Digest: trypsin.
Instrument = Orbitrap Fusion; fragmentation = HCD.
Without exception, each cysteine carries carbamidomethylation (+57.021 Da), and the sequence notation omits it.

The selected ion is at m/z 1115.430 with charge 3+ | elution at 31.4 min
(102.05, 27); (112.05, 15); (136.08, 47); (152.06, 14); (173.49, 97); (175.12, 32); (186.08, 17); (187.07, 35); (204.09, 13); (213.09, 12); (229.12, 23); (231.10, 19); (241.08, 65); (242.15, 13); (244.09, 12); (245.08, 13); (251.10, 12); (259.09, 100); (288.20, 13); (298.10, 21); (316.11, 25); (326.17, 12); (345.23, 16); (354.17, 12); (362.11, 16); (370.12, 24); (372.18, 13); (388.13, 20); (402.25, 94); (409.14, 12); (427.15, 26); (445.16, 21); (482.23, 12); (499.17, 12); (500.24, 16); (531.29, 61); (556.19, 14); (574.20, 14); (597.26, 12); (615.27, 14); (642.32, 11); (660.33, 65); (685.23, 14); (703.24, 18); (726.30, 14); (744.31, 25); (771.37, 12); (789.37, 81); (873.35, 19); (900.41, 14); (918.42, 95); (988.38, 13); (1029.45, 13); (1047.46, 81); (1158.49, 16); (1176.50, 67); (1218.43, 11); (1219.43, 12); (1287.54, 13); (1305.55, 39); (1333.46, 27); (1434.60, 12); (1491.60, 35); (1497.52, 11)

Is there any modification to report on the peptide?
No modifications to list.

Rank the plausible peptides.
EEIQDEEDDDDYVEEGEEEEEEEEGGLR
Probability correct: 99%

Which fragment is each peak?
{"175.12": "y1", "288.20": "y2", "345.23": "y3", "402.25": "y4", "531.29": "y5", "660.33": "y6", "789.37": "y7", "918.42": "y8", "1047.46": "y9", "1176.50": "y10", "1305.55": "y11", "1434.60": "y12", "1491.60": "y13", "259.09": "b2", "372.18": "b3", "500.24": "b4", "615.27": "b5", "744.31": "b6", "873.35": "b7", "988.38": "b8", "1218.43": "b10", "1333.46": "b11", "642.32": "y6-H2O", "771.37": "y7-H2O", "900.41": "y8-H2O", "1029.45": "y9-H2O", "1158.49": "y10-H2O", "1287.54": "y11-H2O", "241.08": "b2-H2O", "354.17": "b3-H2O", "482.23": "b4-H2O", "597.26": "b5-H2O", "726.30": "b6-H2O", "102.05": "a1", "231.10": "a2", "187.07": "int(EG)", "229.12": "int(VE)", "242.15": "int(IQ)", "244.09": "int(QD)", "245.08": "int(DE)", "298.10": "int(EEG-H2O)", "316.11": "int(EEG)", "370.12": "int(EEE-H2O)", "388.13": "int(EEE)", "445.16": "int(EEGE)", "136.08": "Imm-Y", "1219.43": "b10 M+1"}